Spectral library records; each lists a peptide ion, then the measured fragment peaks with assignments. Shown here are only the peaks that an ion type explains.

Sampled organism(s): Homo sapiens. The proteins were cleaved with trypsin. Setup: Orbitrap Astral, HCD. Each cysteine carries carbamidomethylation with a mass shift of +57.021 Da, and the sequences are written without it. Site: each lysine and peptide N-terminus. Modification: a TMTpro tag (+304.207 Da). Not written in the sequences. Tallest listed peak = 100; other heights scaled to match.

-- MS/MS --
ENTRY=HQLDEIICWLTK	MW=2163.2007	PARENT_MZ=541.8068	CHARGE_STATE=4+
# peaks
m/z=159.091, I=49 = immonium W
m/z=285.670, I=35 = b2++
m/z=399.724, I=21 = b4++
m/z=451.319, I=29 = y1
m/z=464.245, I=100 = b5++
m/z=520.785, I=44 = b6++
m/z=552.368, I=25 = y2
m/z=568.327, I=7 = b7-H2O++
m/z=577.326, I=11 = b7++
m/z=647.442, I=43 = y3-H2O
m/z=655.411, I=32 = a3
m/z=927.485, I=17 = b5
m/z=1285.687, I=6 = a8
m/z=1313.686, I=6 = b8
Match confidence: 99%

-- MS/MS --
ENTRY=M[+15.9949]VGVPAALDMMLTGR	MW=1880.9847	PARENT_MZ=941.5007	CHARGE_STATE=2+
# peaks
m/z=175.118, I=10 = y1
m/z=232.139, I=11 = y2
m/z=305.214, I=39 = intact tag
m/z=316.162, I=10 = y3-NH3
m/z=333.187, I=13 = y3
m/z=429.243, I=8 = y4-NH3
m/z=452.248, I=17 = b1
m/z=551.320, I=15 = b2
m/z=580.346, I=16 = a3
m/z=608.338, I=10 = b3
m/z=707.404, I=29 = b4
m/z=708.352, I=100 = y6
m/z=806.350, I=16 = y7-NH3
m/z=1158.565, I=11 = y11-NH3
m/z=1175.586, I=44 = y11
Match confidence: 99%

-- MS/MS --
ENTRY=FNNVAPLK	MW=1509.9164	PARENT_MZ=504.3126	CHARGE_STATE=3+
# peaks
m/z=120.081, I=30 = immonium F
m/z=282.704, I=5 = y2++
m/z=305.213, I=35 = intact tag
m/z=366.748, I=8 = y4++
m/z=451.318, I=69 = y1
m/z=452.281, I=31 = b1
m/z=564.405, I=14 = y2
m/z=566.324, I=57 = b2
m/z=652.368, I=11 = a3
m/z=661.456, I=86 = y3
m/z=680.366, I=81 = b3
m/z=732.494, I=27 = y4
m/z=779.438, I=13 = b4
m/z=850.474, I=100 = b5
Match confidence: 99%

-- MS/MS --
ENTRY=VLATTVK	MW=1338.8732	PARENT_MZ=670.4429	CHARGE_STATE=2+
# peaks
m/z=305.214, I=66 = intact tag
m/z=376.289, I=50 = a1
m/z=404.283, I=100 = b1
m/z=451.319, I=84 = y1
m/z=517.365, I=62 = b2
m/z=550.385, I=37 = y2
m/z=588.400, I=27 = b3
m/z=634.409, I=9 = y3-NH3
m/z=651.433, I=26 = y3
m/z=661.434, I=11 = precursor-H2O++
m/z=689.454, I=18 = b4
m/z=752.479, I=9 = y4
m/z=772.493, I=25 = b5-H2O
m/z=790.496, I=15 = b5
m/z=823.521, I=30 = y5
m/z=871.550, I=13 = b6-H2O
m/z=936.600, I=28 = y6
Match confidence: 99%

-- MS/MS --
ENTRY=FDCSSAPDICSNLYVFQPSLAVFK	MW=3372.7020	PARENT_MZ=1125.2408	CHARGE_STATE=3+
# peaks
m/z=136.075, I=14 = immonium Y
m/z=298.174, I=7 = PSL internal
m/z=326.169, I=7 = PDI internal
m/z=369.213, I=21 = PSLA internal
m/z=424.286, I=7 = a1
m/z=451.317, I=42 = y1
m/z=478.227, I=8 = SNLY internal
m/z=533.331, I=17 = y7++
m/z=567.308, I=15 = b2
m/z=588.858, I=10 = y8-NH3++
m/z=598.389, I=57 = y2
m/z=697.457, I=35 = y3
m/z=768.501, I=28 = y4
m/z=814.369, I=12 = b4
m/z=901.400, I=16 = b5
m/z=954.430, I=18 = b6-H2O
m/z=968.622, I=15 = y6
m/z=972.441, I=100 = b6
m/z=1065.659, I=46 = y7
m/z=1184.533, I=18 = b8
m/z=1297.602, I=10 = b9
m/z=1298.595, I=15 = b9 iso1
m/z=1340.786, I=23 = y9
Match confidence: 99%

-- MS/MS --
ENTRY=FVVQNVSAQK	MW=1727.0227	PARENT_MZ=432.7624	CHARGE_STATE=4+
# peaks
m/z=120.080, I=20 = immonium F
m/z=281.678, I=11 = y2-NH3++
m/z=290.194, I=8 = y2++
m/z=305.214, I=32 = intact tag
m/z=424.287, I=14 = a1
m/z=451.319, I=100 = y1
m/z=452.283, I=59 = b1
m/z=539.808, I=26 = y7++
m/z=551.353, I=59 = b2
m/z=579.377, I=25 = y2
m/z=633.395, I=10 = y3-NH3
m/z=650.421, I=32 = b3
m/z=737.444, I=21 = y4
m/z=778.479, I=19 = b4
Match confidence: 99%